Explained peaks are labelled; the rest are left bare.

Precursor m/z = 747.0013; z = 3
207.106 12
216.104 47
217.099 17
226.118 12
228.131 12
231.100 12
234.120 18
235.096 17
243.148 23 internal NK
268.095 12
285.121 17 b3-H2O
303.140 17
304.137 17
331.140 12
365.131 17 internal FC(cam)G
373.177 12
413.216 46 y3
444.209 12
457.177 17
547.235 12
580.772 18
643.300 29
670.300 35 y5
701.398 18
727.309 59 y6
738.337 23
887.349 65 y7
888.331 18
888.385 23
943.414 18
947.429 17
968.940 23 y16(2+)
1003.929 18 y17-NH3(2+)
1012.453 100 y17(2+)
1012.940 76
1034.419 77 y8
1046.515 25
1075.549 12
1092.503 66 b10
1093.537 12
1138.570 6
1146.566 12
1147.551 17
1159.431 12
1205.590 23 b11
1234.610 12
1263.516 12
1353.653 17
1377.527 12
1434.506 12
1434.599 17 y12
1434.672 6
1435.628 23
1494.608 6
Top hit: SQSFLNKGDDIFC(cam)GPC(cam)HEK (0.99)
Modifications: carbamidomethylation on C13 and carbamidomethylation on C16
Theoretical neutral mass: 2237.9834 Da
Mass error: -0.6 ppm
Intensity explained: 46%
Bond coverage: 9 of 18
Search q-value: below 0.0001

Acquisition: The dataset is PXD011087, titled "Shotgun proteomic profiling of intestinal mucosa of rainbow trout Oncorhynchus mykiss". The sample comes from Oncorhynchus mykiss. Experimental condition: material: posterior intestinal mucosa; treatment: mock exposure (sterile tryptic soya broth); time: 3 days post exposure; extract: FASP tryptic digest. The proteins underwent trypsin digestion. Acquisition was done on TripleTOF 5600.